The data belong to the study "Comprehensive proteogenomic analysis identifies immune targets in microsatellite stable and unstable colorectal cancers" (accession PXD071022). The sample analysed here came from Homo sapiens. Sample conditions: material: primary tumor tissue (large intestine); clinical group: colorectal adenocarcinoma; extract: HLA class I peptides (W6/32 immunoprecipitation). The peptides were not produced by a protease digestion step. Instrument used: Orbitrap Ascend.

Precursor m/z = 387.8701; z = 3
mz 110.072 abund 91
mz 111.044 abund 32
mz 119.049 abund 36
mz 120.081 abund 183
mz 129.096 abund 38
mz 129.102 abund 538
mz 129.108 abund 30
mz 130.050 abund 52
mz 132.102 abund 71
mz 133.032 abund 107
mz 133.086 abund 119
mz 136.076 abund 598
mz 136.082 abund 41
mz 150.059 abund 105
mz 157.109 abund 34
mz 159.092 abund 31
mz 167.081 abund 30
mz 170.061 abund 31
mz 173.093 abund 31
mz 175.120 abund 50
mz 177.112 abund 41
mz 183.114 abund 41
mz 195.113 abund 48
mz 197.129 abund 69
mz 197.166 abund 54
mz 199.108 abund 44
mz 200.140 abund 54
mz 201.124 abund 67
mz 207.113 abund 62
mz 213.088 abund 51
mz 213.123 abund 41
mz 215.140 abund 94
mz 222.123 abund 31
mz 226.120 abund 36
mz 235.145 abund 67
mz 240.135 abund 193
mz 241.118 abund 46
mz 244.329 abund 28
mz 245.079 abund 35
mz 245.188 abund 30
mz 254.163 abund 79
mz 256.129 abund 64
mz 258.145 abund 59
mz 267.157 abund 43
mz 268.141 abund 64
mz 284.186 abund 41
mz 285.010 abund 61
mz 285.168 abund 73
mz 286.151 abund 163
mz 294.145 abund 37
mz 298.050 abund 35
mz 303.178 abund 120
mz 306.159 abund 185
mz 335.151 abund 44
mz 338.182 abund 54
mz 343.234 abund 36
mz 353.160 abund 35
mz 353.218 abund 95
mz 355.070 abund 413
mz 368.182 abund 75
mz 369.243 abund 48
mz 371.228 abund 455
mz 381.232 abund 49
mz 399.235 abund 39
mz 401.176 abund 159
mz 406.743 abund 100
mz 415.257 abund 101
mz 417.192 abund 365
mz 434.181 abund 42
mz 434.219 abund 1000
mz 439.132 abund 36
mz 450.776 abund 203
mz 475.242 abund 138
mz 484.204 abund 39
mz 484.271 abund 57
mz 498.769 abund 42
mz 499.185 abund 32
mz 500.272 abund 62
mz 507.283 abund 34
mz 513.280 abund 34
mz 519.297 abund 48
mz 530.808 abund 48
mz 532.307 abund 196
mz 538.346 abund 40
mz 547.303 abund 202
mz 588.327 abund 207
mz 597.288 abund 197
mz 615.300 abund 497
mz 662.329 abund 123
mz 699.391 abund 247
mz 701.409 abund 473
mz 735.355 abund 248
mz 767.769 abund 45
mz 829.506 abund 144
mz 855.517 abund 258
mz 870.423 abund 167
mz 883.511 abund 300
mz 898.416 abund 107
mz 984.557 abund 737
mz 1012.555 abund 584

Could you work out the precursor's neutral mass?
In daltons, 1160.588, from (m/z − 1.00728) × 3.

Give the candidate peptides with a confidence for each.
KEIEDLQRM - 99%

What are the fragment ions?
150.059 → y1
306.159 → y2
434.219 → y3
547.303 → y4
662.329 → y5
258.145 → b2
371.228 → b3
500.272 → b4
615.300 → b5
417.192 → y3-NH3
240.135 → b2-H2O
241.118 → b2-NH3
353.218 → b3-H2O
177.112 → b3-H2O++
597.288 → b5-H2O
343.234 → a3
513.280 → int DLQR
Likely co-fragmented peptide: VYAKLLHRY, 3+, precursor 388.23. Ions: y2 338.182, y3 475.242, y4 588.327, y5 701.409, y6 829.506